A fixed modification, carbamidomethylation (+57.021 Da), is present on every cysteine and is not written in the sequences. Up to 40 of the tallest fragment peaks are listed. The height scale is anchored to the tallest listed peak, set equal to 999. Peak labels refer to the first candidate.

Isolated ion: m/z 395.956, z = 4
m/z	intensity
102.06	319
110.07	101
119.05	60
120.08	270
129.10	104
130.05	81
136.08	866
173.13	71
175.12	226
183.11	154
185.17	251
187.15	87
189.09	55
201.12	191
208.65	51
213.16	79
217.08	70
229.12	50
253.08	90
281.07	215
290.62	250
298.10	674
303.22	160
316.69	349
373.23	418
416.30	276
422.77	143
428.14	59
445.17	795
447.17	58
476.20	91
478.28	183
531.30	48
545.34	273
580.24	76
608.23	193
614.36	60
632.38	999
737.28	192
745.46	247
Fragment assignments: y1 (175.12), y2 (303.22), y3 (416.30), y3^2 (208.65), y4 (545.34), y5 (632.38), y5^2 (316.69), y6 (745.46), y6^2 (373.23), y7^2 (422.77), b2 (298.10), b3 (445.17), b4 (608.23), b5 (737.28), y5-18 (614.36), y8-18^2 (478.28), a4 (580.24), internal-LS-28 (173.13), internal-LS-18 (183.11), internal-VL-28 (185.17), internal-SE-28 (189.09), internal-LS (201.12), internal-VL (213.16), internal-SE (217.08), internal-EV (229.12), imm E (102.06), imm H (110.07), imm F (120.08), imm Y (136.08)
Best hit: CHFYEVLSEIKR
Chance of being right: 99%
PTMs: only the fixed ones
Matched intensity: 87%
Backbone bonds with an ion: 10 of 11
Protein match: Protein virilizer homolog (VIRMA, Q69YN4)
Measured neutral mass: 1579.795 Da

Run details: The sample analysed here came from Homo sapiens. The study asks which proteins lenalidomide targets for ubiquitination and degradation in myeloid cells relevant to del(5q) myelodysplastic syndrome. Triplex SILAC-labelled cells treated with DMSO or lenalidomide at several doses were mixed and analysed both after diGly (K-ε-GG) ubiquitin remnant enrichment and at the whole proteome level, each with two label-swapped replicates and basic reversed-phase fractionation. Experimental condition: extract: whole proteome; method: triplex SILAC (light/medium/heavy), basic reversed-phase fractionation, Q Exactive; silac mix: light DMSO, medium lenalidomide 1 uM, heavy lenalidomide 10 uM; fraction: 14. The digestion used trypsin. Ion dissociation was performed by HCD.